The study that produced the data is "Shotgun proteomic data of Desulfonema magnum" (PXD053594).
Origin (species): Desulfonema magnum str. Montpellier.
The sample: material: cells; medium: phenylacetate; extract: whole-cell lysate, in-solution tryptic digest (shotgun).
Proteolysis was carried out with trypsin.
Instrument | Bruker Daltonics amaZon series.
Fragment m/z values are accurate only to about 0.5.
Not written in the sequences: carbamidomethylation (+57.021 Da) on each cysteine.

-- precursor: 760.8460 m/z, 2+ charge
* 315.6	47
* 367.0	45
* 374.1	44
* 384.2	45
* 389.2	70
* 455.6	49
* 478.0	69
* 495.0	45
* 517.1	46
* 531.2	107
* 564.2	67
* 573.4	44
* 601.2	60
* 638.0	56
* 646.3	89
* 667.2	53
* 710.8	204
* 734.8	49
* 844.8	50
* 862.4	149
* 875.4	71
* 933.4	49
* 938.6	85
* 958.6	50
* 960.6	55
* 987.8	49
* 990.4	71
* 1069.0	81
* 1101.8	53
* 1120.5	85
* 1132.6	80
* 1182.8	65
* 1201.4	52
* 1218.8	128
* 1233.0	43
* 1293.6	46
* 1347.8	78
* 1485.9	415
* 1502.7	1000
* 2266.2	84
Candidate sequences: {"STNVEQTDEQTIR": "99%"}
Theoretical neutral mass: 1519.7114 Da | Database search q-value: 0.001 | Protein: DUF2889 (dnm_040580, A0A975GPL0) | Location: 12-24 | Species: Desulfonema magnum | Measured neutral mass: 1519.677 Da | Residues the ladder does not order: S1-T2, V4-E5, T7-D8, T11-R13
Fragment assignments:
862.4: y(7)
1218.8: y(10)
531.2: b(5)
646.3: y(5)
1132.6: b(10)
990.4: y(8)
875.4: b(8)
389.2: y(3)
667.2: y(11)^2+
1201.4: y(10)-NH3
517.1: y(4)
384.2: b(4)-H2O
374.1: a(4)